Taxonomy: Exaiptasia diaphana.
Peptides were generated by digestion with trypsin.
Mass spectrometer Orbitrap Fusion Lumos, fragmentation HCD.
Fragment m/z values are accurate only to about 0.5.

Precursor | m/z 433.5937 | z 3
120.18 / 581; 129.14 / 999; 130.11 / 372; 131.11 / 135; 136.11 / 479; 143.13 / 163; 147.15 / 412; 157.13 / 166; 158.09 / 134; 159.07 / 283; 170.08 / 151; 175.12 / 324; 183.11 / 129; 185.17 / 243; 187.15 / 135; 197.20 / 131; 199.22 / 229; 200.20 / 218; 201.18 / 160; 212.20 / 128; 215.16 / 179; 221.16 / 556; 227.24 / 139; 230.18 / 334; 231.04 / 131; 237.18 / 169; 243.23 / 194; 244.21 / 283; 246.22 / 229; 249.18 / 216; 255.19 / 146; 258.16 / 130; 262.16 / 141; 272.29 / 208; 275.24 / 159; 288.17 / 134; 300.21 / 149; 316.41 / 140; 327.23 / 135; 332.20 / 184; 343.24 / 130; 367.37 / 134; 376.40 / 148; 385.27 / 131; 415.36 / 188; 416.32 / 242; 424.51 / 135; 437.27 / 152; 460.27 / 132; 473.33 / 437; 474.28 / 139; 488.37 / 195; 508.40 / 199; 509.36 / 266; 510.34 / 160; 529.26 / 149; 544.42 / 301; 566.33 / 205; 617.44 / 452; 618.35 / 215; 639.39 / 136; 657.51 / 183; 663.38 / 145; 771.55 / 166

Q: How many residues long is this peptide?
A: 12 residues in total.

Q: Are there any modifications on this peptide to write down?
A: None.

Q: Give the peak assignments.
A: 129.14 (y1-H2O) | 473.33 (y4) | 147.15 (y1) | 230.18 (b2) | 544.42 (y5) | 657.51 (y6) | 275.24 (y2) | 529.26 (b5) | 376.40 (y3) | 474.28 (y4 iso1) | 343.24 (b3)

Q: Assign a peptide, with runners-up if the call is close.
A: TQLEGIIAPTKK [0.99]

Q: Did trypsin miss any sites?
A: 1 left uncut: after K11.

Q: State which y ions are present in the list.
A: y1, y2, y3, y4, y5 and y6.

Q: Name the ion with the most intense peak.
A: The peak at m/z 129.14 is the ion y1-H2O, which here means the last residue (K), charge 1+ after loss of water.